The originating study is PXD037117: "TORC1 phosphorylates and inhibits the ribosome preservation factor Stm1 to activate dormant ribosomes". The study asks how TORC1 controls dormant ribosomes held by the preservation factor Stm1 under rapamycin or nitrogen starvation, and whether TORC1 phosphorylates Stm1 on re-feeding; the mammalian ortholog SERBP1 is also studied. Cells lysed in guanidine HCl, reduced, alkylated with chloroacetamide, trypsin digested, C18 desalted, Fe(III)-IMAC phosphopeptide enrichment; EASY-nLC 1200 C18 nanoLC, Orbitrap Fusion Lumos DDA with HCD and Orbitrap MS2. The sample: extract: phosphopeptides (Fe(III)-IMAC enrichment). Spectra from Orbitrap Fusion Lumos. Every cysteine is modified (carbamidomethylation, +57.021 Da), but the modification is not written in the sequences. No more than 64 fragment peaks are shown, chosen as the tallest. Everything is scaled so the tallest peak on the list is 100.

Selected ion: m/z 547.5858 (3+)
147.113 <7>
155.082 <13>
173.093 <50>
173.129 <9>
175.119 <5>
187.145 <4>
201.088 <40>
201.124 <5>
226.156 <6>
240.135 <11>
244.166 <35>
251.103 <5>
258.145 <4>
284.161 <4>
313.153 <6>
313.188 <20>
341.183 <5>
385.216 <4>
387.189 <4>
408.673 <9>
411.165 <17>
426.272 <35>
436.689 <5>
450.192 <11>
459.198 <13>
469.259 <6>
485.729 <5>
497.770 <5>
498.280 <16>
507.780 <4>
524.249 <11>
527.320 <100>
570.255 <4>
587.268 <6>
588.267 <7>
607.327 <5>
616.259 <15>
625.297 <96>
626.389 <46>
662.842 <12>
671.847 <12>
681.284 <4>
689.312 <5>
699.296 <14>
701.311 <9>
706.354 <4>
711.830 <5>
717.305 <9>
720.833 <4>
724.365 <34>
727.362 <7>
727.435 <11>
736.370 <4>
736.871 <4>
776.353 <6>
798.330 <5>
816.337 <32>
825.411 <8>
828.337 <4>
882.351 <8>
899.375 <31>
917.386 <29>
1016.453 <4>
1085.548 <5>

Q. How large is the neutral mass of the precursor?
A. 1639.736 Da, which is the difference m/z − 1.00728 multiplied by 3.

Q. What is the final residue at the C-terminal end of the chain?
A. Lysine, written K.

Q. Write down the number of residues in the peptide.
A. Residue count: 14.

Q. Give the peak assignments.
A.
* 527.320 = y5-H3PO4+
* 625.297 = y5+
* 173.093 = a2+
* 626.389 = y6-H3PO4+
* 201.088 = b2+
* 244.166 = y2+
* 426.272 = y4-H3PO4+
* 724.365 = y6+
* 816.337 = b7+
* 899.375 = b8-H2O+
* 917.386 = b8+
* 313.188 = y3-H3PO4+
* 411.165 = y3+
* 699.296 = b12++
* 459.198 = b8++
* 671.847 = y12-H3PO4++
* 240.135 = internal EK-H2O
* 450.192 = b8-H2O++
* 524.249 = y4+
* 727.435 = y7-H3PO4+
* 173.129 = internal TV-CO
* 701.311 = b6+
* 408.673 = b7++
* 825.411 = y7+
* 147.113 = y1+
* 226.156 = y2-H2O+
* 587.268 = b5+
* 776.353 = y13-H2O++
* 313.153 = y5++
* 607.327 = y11-H3PO4++
* 798.330 = b7-H2O+
* 711.830 = y12-H2O++
* 1085.548 = y10-H3PO4+
* 201.124 = internal TV
* 258.145 = internal EK
* 736.871 = y13-H3PO4++ 13C
* 1016.453 = b9+
* 706.354 = y6-H2O+
* 736.370 = y13-H3PO4++
* 387.189 = internal EEK
* 720.833 = y12++

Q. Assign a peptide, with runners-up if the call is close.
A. AEEKENDTVTIS[+79.9663]PK
Probability correct: 99%

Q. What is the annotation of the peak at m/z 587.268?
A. m/z 587.268 corresponds to b5+, i.e. the first 5 residues (AEEKE), charge 1+.

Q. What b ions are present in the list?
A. b2, b5, b6, b7, b8, b9 and b12.

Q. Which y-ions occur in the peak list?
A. y1, y2, y3, y4, y5, y6, y7 and y12.

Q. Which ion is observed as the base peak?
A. The identity of the m/z 527.320 peak is y5-H3PO4+: the last 5 residues (TISPK), charge 1+ after loss of phosphoric acid.